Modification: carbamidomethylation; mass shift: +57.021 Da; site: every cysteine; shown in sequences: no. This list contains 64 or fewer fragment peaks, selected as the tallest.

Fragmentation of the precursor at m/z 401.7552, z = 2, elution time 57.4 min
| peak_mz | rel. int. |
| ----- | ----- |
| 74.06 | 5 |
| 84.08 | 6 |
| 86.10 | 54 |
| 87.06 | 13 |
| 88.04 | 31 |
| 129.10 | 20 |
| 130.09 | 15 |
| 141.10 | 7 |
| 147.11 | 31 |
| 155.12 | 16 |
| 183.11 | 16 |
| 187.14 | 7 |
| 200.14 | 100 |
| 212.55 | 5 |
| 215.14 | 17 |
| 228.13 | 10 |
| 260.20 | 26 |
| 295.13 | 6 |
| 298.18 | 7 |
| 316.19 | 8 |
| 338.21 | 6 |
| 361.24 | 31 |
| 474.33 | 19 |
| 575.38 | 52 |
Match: NLTLTLK (confidence 99%)
Modified residues: none; Elemental formula: C36H67N9O11; Precursor mass error: -0.2 ppm; Intensity explained: 83%; Neutral mass: 801.496 Da
Interpreted peaks: 74.06 imm. T; 84.08 imm. K-NH3; 86.10 imm. L/I; 87.06 a1; 129.10 y1-H2O; 130.09 y1-NH3; 147.11 y1; 187.14 int(LT-CO); 200.14 a2; 215.14 int(LT); 228.13 b2; 260.20 y2; 298.18 int(TLT-H2O); 316.19 int(TLT); 361.24 y3; 474.33 y4; 575.38 y5

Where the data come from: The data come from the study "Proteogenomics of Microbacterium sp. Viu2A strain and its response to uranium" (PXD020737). Biological source: Microbacterium sp. Sample details: strain: Viu2A. The protease here was trypsin. Spectra from Q Exactive HF.